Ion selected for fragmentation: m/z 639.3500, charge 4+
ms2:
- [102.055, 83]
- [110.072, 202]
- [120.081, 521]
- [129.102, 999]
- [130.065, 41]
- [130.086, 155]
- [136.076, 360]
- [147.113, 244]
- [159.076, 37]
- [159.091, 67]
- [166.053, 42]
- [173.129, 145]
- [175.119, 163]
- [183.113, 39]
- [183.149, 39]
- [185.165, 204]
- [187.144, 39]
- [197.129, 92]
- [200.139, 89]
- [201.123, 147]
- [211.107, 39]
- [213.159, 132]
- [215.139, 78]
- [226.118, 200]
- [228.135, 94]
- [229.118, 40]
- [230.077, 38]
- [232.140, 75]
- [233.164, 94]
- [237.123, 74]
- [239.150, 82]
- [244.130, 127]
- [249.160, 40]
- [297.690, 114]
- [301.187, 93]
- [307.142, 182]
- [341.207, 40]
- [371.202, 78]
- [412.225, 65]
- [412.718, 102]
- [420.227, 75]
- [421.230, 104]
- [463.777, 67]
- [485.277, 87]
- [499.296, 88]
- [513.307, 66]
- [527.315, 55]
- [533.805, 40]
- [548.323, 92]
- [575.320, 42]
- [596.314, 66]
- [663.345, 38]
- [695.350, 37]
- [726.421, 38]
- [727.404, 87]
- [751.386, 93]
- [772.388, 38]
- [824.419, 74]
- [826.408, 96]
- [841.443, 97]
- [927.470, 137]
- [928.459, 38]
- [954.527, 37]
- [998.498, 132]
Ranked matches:
1. VRDKLNN(deam)LVLFDKATYDKLC(cam)K: low
2. VRDKLN(deam)NLVLFDKATYDKLC(cam)K: low
The site of the modification is ambiguous.
Fragment assignments (first sequence):
* 120.08 = b2-NH3²⁺
* 129.10 = y1-H2O
* 130.09 = y1-NH3
* 136.08 = imm Y
* 147.11 = y1
* 185.17 = internal LV-CO
* 200.14 = internal KA
* 201.12 = internal N(deam)L-CO
* 213.16 = internal LV
* 228.14 = internal LN
* 229.12 = internal N(deam)L
* 230.08 = internal NN(deam)
* 239.15 = b2-NH3
* 244.13 = internal DK
* 297.69 = b5-H2O²⁺
* 301.19 = internal KAT
* 307.14 = y2
* 371.20 = b3
* 412.23 = b7-H2O²⁺
* 412.72 = b7-NH3²⁺
* 420.23 = y3
* 421.23 = b7²⁺
* 499.30 = b4
* 527.32 = b9²⁺
* 548.32 = y4
* 663.35 = y5
* 726.42 = b6
* 751.39 = y12²⁺
* 824.42 = b7-NH3
* 826.41 = y6
* 841.44 = b7
* 927.47 = y7
* 954.53 = b8
* 998.50 = y8

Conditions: The sample was prepared from Homo sapiens. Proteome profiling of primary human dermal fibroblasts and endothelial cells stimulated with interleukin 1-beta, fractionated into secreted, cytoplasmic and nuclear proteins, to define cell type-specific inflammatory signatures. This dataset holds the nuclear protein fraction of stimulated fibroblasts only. Recorded for this sample: material: fibroblast cells; treatment: interleukin 1-beta; extract: nuclear protein fraction; method: data-dependent LC-MS/MS, Q Exactive, label-free. Enzymatic digestion was performed using trypsin. The data were collected using HCD fragmentation.